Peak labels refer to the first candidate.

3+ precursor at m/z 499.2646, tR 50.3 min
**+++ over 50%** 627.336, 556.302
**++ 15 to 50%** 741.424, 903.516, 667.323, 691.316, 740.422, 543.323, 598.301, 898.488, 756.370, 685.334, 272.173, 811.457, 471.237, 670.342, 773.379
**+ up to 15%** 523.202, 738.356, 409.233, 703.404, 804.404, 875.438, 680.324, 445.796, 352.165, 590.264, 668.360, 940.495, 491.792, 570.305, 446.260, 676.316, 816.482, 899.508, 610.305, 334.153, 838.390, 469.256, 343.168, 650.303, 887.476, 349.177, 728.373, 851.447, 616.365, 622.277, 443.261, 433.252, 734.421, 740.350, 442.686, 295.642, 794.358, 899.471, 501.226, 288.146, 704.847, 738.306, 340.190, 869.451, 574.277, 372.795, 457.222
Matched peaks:
y2 +PR: 272.173
y3 +H: 409.233
y4 +F: 556.302
y5 +A: 627.336
y6 +I: 740.422
y7 +A: 811.457
y8 +S: 898.488
b3 +HVD: 352.165
b5 +FV: 598.301
b6 +S: 685.334
b6²⁺: 343.168
b7 +A: 756.370
b8 +I: 869.451
b9 +A: 940.495
y5-NH3: 610.305
b3-H2O: 334.153
b6-H2O: 667.323
b7-H2O: 738.356
b8-H2O: 851.447
a5: 570.305
a7: 728.373
internal IAFH: 469.256
Leading candidate: HVDFVSAIAFHPR
Probability: 99%
Next best: none in contention
Elemental formula: C70H102N20O17 | Calculated monoisotopic mass: 1494.7732 Da | Intensity explained: 51% | Observed mass: 1494.772 Da

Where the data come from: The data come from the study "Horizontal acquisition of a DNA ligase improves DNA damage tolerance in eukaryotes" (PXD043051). Derived from Adineta vaga. Conditions of this sample: material: whole animal soluble protein extract. The digest was prepared with trypsin. MS used: timsTOF Pro.